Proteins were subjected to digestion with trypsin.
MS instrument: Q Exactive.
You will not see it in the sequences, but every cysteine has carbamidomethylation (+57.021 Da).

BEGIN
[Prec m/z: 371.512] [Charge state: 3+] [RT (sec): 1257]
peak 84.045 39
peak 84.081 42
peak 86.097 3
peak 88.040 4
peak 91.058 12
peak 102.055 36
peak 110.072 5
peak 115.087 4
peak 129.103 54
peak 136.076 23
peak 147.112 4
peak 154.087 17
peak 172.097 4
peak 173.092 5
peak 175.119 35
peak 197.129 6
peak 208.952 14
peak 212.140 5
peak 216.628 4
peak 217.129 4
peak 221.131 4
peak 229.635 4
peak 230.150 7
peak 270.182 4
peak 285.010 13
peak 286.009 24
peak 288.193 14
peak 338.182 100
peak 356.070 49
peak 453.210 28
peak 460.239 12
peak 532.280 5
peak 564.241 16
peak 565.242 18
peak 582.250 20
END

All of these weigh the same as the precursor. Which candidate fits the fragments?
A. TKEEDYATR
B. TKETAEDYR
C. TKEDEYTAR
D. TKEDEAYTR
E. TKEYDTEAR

TKETAEDYR, choice B. Matched b and y ions: 2 for A, 6 for B, 2 for C, 2 for D and 2 for E.

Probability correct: 0.99
Peak assignments:
338.182 y2+
84.081 K-NH3 immonium
84.045 E-H2O immonium
102.055 E immonium
175.119 y1+
453.210 y3+
136.076 Y immonium
582.250 y4+
564.241 y4-H2O+
460.239 b4+
230.150 b2+
212.140 b2-H2O+
88.040 D immonium